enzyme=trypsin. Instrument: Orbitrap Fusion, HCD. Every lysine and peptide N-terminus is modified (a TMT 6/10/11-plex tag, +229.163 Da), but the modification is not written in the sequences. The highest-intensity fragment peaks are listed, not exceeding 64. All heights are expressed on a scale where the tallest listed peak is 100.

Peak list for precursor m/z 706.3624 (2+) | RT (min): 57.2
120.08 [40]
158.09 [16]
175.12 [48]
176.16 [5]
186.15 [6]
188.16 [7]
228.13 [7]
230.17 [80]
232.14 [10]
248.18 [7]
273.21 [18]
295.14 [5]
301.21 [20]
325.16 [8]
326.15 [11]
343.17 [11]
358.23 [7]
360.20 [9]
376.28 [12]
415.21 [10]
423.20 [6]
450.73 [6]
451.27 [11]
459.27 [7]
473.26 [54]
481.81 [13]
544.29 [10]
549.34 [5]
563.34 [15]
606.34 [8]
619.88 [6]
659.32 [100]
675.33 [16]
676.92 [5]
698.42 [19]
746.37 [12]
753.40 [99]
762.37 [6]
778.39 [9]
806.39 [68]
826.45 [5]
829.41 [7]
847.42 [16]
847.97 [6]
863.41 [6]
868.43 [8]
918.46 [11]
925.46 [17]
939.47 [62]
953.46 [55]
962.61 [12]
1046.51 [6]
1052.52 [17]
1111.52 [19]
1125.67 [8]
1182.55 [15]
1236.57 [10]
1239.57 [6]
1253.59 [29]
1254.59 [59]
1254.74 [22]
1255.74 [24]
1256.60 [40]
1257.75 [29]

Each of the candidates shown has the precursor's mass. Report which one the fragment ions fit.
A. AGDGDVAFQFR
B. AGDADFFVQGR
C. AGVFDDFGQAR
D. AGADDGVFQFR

B: AGDADFFVQGR. Counting the matched b and y ions gives 6 for A, 17 for B, 4 for C and 8 for D.

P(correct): 99%
Labelled peaks:
120.08,F immonium
158.09,y1-NH3
175.12,y1
228.13,int. VQ
230.17,tag ion
232.14,y2
273.21,a1
295.14,int. FF
301.21,b1
343.17,y3-NH3
358.23,b2
360.20,y3
459.27,y4
473.26,b3
544.29,b4
606.34,y5
659.32,b5
753.40,y6
778.39,a6
806.39,b6
868.43,y7
925.46,a7
939.47,y8
953.46,b7
1052.52,b8
1111.52,y10